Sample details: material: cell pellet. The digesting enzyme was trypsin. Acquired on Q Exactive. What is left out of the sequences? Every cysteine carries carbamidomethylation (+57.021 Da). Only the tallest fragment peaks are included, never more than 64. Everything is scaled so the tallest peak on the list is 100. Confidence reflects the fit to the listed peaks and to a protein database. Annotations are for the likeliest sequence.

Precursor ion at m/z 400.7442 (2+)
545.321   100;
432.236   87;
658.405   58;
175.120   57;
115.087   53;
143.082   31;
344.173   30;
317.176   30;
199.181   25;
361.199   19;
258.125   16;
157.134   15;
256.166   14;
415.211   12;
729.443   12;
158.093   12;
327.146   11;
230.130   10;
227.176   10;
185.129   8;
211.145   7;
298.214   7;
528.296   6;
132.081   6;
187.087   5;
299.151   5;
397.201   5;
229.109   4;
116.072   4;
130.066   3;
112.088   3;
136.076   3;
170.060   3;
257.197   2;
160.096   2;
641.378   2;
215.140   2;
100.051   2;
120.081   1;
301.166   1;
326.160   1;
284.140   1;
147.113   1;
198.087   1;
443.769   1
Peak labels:
  175.120 y1 +R
  361.199 y2 +W
  432.236 y3 +A
  545.321 y4 +L
  658.405 y5 +L
  729.443 y6 +A
  143.082 b2 +AA
  256.166 b3 +L
  158.093 y1-NH3
  344.173 y2-NH3
  415.211 y3-NH3
  528.296 y4-NH3
  641.378 y5-NH3
  115.087 a2
  157.134 internal AL-CO
  185.129 internal AL
  199.181 internal LL-CO
  227.176 internal LL
  230.130 internal AW-CO
  258.125 internal AW
  298.214 internal ALL
  112.088 immonium R-NH3
Possible sequences:
#1 AALLAWR [99%]
Modifications: none; Chemical formula: C38H61N11O8; Monoisotopic mass: 799.4705 Da; Precursor mass error: +4.2 ppm; Share of listed intensity explained: 85%; Bond coverage: 6 of 6; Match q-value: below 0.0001; Observed mass: 799.474 Da